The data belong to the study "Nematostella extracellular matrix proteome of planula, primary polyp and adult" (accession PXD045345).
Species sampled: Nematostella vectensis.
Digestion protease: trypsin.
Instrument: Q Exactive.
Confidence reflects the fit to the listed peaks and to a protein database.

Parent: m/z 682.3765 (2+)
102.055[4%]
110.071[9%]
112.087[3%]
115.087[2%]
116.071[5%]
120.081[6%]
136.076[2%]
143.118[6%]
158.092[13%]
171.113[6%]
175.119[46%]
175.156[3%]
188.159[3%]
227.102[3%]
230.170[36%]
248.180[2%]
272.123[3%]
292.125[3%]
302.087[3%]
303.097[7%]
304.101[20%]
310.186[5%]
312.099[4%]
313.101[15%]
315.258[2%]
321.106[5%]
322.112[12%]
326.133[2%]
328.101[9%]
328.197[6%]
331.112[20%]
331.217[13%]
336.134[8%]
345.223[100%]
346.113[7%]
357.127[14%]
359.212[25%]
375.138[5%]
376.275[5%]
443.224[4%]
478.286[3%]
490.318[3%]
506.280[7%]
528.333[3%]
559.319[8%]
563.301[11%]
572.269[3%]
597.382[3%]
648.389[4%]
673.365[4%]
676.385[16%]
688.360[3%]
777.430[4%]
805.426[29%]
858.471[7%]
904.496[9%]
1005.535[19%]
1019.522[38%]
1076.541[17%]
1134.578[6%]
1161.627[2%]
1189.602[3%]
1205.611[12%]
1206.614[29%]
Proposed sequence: (+229.16)-EFGLEVDGIR
Confidence: almost certain
Mods: a TMT 6/10/11-plex tag on the N-terminus; Chemical formula: C58[13C]4H99N14[15N]O19; Calculated monoisotopic mass: 1362.7346 Da; Precursor mass error: +2.8 ppm; Explained intensity: 65%; Bond coverage: 9 of 9; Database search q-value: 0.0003; Residues the ladder does not order: none
Annotation:
* 175.119 = y(1)
* 345.223 = y(3)
* 559.319 = y(5)
* 688.360 = y(6)
* 858.471 = y(8)
* 1005.535 = y(9)
* 359.212 = b(1)
* 506.280 = b(2)
* 563.301 = b(3)
* 676.385 = b(4)
* 805.426 = b(5)
* 904.496 = b(6)
* 1019.522 = b(7)
* 1076.541 = b(8)
* 158.092 = y(1)-NH3
* 328.197 = y(3)-NH3
* 443.224 = y(4)-NH3
* 331.217 = a(1)
* 478.286 = a(2)
* 648.389 = a(4)
* 777.430 = a(5)
* 673.365 = prec-H2O++
* 143.118 = GL-CO internal
* 171.113 = GL internal
* 272.123 = VDG internal
* 102.055 = imm. E
* 112.087 = imm. R-NH3
* 120.081 = imm. F
* 230.170 = tag ion